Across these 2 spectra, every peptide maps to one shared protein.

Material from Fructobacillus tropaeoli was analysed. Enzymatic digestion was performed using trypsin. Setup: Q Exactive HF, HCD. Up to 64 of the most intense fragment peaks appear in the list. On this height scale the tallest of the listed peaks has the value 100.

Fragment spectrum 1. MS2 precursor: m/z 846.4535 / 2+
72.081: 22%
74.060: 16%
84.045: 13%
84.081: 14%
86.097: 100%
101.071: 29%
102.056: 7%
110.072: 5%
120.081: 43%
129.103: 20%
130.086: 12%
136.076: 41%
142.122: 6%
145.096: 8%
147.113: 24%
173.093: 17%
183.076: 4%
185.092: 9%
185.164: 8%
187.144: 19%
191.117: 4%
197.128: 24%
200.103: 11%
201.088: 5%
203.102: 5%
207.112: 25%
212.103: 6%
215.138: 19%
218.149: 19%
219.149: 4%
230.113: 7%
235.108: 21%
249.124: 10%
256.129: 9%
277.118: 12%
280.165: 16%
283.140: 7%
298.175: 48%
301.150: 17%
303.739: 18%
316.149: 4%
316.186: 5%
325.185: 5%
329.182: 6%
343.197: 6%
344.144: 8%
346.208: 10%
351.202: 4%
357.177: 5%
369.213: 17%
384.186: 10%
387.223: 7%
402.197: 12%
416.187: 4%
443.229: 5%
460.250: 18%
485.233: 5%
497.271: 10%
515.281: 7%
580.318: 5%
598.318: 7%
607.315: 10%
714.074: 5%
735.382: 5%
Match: LTTAQTILDQFNQAK (prob. 0.99)
Interpreted peaks:
72.081: 22% "none"
74.060: 16% "immonium T"
84.045: 13% "immonium Q-17"
84.081: 14% "immonium K-17"
86.097: 100% "immonium L/I"
101.071: 29% "immonium Q"
102.056: 7% "none"
110.072: 5% "none"
120.081: 43% "immonium F"
129.103: 20% "y1-18"
130.086: 12% "y1-17"
136.076: 41% "none"
142.122: 6% "none"
145.096: 8% "internal TA-28"
147.113: 24% "y1"
173.093: 17% "internal TA"
183.076: 4% "none"
185.092: 9% "internal TT-18"
185.164: 8% "none"
187.144: 19% "a2"
191.117: 4% "none"
197.128: 24% "b2-18"
200.103: 11% "internal AQ"
201.088: 5% "none"
203.102: 5% "internal TT"
207.112: 25% "none"
212.103: 6% "internal QT-18"
215.138: 19% "b2"
218.149: 19% "y2"
219.149: 4% "none"
230.113: 7% "internal QT"
235.108: 21% "none"
249.124: 10% "none"
256.129: 9% "none"
277.118: 12% "none"
280.165: 16% "none"
283.140: 7% "internal TAQ-18"
298.175: 48% "b3-18"
301.150: 17% "internal TAQ"
303.739: 18% "none"
316.149: 4% "none"
316.186: 5% "b3"
325.185: 5% "internal QTI-18"
329.182: 6% "y3-17"
343.197: 6% "internal QTI"
344.144: 8% "none"
346.208: 10% "y3"
351.202: 4% "none"
357.177: 5% "internal LDQ"
369.213: 17% "b4-18"
384.186: 10% "none"
387.223: 7% "b4"
402.197: 12% "internal TTAQ"
416.187: 4% "none"
443.229: 5% "y4-17"
460.250: 18% "y4"
485.233: 5% "none"
497.271: 10% "b5-18"
515.281: 7% "b5"
580.318: 5% "none"
598.318: 7% "b6-18"
607.315: 10% "y5"
714.074: 5% "none"
735.382: 5% "y6"

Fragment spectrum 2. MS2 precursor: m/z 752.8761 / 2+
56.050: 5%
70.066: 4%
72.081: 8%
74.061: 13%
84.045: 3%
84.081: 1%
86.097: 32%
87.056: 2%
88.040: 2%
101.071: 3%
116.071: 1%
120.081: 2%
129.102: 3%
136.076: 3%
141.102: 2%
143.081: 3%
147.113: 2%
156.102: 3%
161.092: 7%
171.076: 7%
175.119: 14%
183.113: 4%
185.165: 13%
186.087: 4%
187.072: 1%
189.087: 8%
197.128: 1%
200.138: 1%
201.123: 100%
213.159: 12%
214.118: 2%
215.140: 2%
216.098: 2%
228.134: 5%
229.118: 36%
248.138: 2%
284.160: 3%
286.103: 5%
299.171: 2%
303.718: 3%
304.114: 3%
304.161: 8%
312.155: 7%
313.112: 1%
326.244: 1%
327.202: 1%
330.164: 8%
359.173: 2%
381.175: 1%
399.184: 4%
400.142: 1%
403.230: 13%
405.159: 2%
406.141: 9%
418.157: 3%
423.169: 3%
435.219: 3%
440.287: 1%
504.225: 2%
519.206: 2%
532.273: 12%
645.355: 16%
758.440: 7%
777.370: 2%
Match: DITSDNTLIEVER (prob. 0.99)
Interpreted peaks:
56.050: 5% "none"
70.066: 4% "none"
72.081: 8% "immonium V"
74.061: 13% "immonium T"
84.045: 3% "immonium E-18"
84.081: 1% "none"
86.097: 32% "immonium L/I"
87.056: 2% "immonium N"
88.040: 2% "a1"
101.071: 3% "none"
116.071: 1% "none"
120.081: 2% "none"
129.102: 3% "none"
136.076: 3% "none"
141.102: 2% "none"
143.081: 3% "none"
147.113: 2% "none"
156.102: 3% "none"
161.092: 7% "internal TS-28"
171.076: 7% "internal TS-18"
175.119: 14% "y1"
183.113: 4% "none"
185.165: 13% "none"
186.087: 4% "none"
187.072: 1% "none"
189.087: 8% "internal TS"
197.128: 1% "internal IT-18"
200.138: 1% "none"
201.123: 100% "a2"
213.159: 12% "none"
214.118: 2% "none"
215.140: 2% "internal IT"
216.098: 2% "internal NT"
228.134: 5% "none"
229.118: 36% "b2"
248.138: 2% "none"
284.160: 3% "none"
286.103: 5% "internal TSD-18"
299.171: 2% "none"
303.718: 3% "none"
304.114: 3% "internal TSD"
304.161: 8% "y2"
312.155: 7% "b3-18"
313.112: 1% "none"
326.244: 1% "none"
327.202: 1% "none"
330.164: 8% "b3"
359.173: 2% "none"
381.175: 1% "none"
399.184: 4% "b4-18"
400.142: 1% "none"
403.230: 13% "y3"
405.159: 2% "none"
406.141: 9% "none"
418.157: 3% "internal TSDN"
423.169: 3% "none"
435.219: 3% "none"
440.287: 1% "none"
504.225: 2% "none"
519.206: 2% "none"
532.273: 12% "y4"
645.355: 16% "y5"
758.440: 7% "y6"
777.370: 2% "none"

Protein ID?
Cell surface protein (FTRO_0010670, A0A3F3GY07).

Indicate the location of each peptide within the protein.
LTTAQTILDQFNQAK (234-248), DITSDNTLIEVER (1344-1356).

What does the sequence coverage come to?
28/1409 residues (2%).